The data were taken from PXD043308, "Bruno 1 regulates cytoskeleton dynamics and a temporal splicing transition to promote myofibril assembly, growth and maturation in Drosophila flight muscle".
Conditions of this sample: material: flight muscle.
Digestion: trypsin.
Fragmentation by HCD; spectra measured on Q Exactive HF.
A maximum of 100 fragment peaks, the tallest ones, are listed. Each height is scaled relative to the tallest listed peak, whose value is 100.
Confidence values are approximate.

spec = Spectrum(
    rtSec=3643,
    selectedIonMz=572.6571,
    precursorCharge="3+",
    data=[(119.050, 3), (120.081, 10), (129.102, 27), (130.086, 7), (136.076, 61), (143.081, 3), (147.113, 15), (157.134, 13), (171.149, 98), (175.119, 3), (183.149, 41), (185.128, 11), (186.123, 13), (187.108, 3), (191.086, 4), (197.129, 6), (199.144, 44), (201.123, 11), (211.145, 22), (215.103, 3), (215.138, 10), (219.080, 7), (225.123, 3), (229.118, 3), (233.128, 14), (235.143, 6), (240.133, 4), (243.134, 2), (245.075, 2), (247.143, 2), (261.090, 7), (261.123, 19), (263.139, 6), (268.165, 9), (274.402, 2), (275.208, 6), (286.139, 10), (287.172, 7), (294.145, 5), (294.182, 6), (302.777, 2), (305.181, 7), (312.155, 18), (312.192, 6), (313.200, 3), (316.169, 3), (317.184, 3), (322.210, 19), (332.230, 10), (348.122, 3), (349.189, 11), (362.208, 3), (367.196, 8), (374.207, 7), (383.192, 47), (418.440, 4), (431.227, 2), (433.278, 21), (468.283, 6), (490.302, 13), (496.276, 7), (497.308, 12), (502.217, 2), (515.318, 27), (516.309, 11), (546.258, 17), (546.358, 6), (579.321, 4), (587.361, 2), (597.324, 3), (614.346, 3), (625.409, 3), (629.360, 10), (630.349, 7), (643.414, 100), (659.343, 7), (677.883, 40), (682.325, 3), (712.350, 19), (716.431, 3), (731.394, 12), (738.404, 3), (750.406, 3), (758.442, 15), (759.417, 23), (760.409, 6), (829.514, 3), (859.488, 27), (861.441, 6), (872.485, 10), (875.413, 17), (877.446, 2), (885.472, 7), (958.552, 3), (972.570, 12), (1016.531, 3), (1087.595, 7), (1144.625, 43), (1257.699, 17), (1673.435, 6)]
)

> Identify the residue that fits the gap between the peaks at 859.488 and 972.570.
The interval measures 113.082 and matches leucine or isoleucine (L/I), residue mass 113.084.

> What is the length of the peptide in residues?
Residue count: 16.

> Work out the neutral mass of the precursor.
Evaluating 3 × (m/z − 1.00728) gives 1714.949 Da.

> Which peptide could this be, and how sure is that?
VVYPLGDITDPLTGKK
Estimated probability: 99%

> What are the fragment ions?
129.102,y1-H2O+
130.086,y1-NH3+
136.076,Y immonium
147.113,y1+
171.149,a2+
183.149,internal-PL-CO
186.123,internal-GK
197.129,internal-IT-H2O
199.144,b2+
201.123,internal-DI-CO
211.145,internal-PL
215.138,internal-IT
229.118,internal-DI
233.128,internal-YP-CO
235.143,internal-VY-CO
261.123,internal-YP
263.139,internal-VY
268.165,internal-PLG
275.208,y2+
286.139,internal-LGD
287.172,internal-TGK
294.182,internal-PLT-H2O
312.192,internal-PLT
322.210,y6++
332.230,y3+
362.208,b3+
374.207,internal-YPL
383.192,internal-PLGD
431.227,internal-YPLG
433.278,y4+
496.276,internal-PLGDI
497.308,internal-PLTGK
546.358,y5+
597.324,internal-PLGDIT
625.409,y6-H2O+
629.360,b6+
643.414,y6+
677.883,y13++
750.406,y14-H2O++
758.442,y7+
759.417,y14++
859.488,y8+
972.570,y9+
1087.595,y10+
1144.625,y11+
1257.699,y12+

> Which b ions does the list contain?
b2, b3 and b6.

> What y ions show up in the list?
y1, y2, y3, y4, y5, y6, y7, y8, y9, y10, y11, y12, y13 and y14.

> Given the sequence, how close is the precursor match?
theoretical_mz=572.6575; error=-0.6 ppm.

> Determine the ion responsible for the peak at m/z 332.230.
The m/z 332.230 peak is y3+, meaning the last 3 residues (GKK), charge 1+.